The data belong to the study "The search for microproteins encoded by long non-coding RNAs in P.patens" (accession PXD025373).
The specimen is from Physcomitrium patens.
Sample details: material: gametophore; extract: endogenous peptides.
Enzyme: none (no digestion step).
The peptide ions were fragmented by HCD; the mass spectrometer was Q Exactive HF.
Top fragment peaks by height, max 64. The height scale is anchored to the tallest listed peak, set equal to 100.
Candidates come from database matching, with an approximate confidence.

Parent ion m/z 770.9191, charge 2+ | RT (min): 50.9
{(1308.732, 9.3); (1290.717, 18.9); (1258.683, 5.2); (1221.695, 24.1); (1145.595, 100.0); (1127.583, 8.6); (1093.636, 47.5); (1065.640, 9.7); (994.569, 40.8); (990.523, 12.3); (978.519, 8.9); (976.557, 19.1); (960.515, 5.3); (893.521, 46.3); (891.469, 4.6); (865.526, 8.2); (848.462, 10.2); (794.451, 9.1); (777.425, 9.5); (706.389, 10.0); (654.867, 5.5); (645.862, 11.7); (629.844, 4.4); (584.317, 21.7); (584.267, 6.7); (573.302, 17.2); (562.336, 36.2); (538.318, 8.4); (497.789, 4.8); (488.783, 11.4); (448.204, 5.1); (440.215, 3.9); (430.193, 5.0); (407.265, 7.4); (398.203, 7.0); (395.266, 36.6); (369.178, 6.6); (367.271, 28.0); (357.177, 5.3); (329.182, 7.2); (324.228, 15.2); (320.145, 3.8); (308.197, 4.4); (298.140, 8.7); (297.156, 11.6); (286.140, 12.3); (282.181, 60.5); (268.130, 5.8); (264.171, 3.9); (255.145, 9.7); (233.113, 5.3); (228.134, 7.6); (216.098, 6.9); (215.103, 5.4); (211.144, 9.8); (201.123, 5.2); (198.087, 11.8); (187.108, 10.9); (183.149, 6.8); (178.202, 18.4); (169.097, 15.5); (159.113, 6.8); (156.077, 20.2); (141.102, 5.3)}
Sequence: (+42.01)-ATAAARPLVTVQSVD (very high, 99%)
Mods: acetylation on the N-terminus | Calculated mass: 1539.8257 Da | Explained intensity: 40% | Protein match: Large ribosomal subunit protein uL4 C-terminal domain-containing protein (LOC112275957, A9RI50) | Residues: 2-16 | Residues the ladder does not order: A1-T2, A5-R6, P7-L8, V14-D15
Peak labels:
| m/z | ion |
|---|---|
| 187.108 | a2 |
| 215.103 | b2 |
| 233.113 | y2 |
| 268.130 | b3-H2O |
| 286.140 | b3 |
| 320.145 | y3 |
| 329.182 | a4 |
| 357.177 | b4 |
| 430.193 | y4-H2O |
| 448.204 | y4 |
| 488.783 | b10-H2O++ |
| 497.789 | b10++ |
| 538.318 | b11-H2O++ |
| 584.317 | b6 |
| 645.862 | b13-H2O++ |
| 654.867 | b13++ |
| 777.425 | b8-NH3 |
| 794.451 | b8 |
| 865.526 | a9 |
| 893.521 | b9 |
| 976.557 | b10-H2O |
| 994.569 | b10 |
| 1065.640 | a11 |
| 1093.636 | b11 |
| 1221.695 | b12 |
| 1290.717 | b13-H2O |
| 1308.732 | b13 |
Apparently also in the isolation window: APLLPAEAAGSPPIVH (2+), giving y1 156.077, b2 169.097, y2 255.145, b3 282.181, b4 395.266, y5 562.336, y7 706.389, y9 848.462, y12 1145.595, y13 1258.683